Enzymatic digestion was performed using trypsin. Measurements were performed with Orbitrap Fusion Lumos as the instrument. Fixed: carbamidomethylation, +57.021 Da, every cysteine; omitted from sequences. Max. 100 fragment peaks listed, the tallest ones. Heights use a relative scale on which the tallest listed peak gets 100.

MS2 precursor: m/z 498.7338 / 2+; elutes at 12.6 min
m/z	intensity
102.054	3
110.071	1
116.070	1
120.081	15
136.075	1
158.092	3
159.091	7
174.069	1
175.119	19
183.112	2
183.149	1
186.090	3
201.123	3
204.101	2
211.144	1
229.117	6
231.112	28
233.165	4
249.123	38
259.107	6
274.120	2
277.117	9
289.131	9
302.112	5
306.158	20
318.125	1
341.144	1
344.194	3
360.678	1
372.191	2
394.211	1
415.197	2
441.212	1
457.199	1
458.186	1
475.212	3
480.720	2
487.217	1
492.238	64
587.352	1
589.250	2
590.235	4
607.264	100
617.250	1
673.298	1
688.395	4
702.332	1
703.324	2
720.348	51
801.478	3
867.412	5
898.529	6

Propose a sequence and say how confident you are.
* EFIDWMR (0.99)

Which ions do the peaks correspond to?
102.054 -> a1, 120.081 -> immonium F, 158.092 -> y1-17, 159.091 -> immonium W, 175.119 -> y1, 201.123 -> internal ID-28, 229.117 -> internal ID, 249.123 -> a2, 259.107 -> b2-18, 274.120 -> internal DW-28, 277.117 -> b2, 289.131 -> y2-17, 302.112 -> internal DW, 306.158 -> y2, 318.125 -> internal WM, 360.678 -> y5^2, 372.191 -> b3-18, 415.197 -> internal IDW, 475.212 -> y3-17, 487.217 -> b4-18, 492.238 -> y3, 589.250 -> y4-18, 590.235 -> y4-17, 607.264 -> y4, 673.298 -> b5-18, 702.332 -> y5-18, 703.324 -> y5-17, 720.348 -> y5, 867.412 -> y6

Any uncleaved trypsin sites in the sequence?
No missed sites.

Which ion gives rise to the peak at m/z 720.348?
m/z 720.348 represents y5, namely the last 5 residues (IDWMR), charge 1+.

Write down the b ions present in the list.
b2.

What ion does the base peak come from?
m/z 607.264 is due to y4, that is, the last 4 residues (DWMR), charge 1+.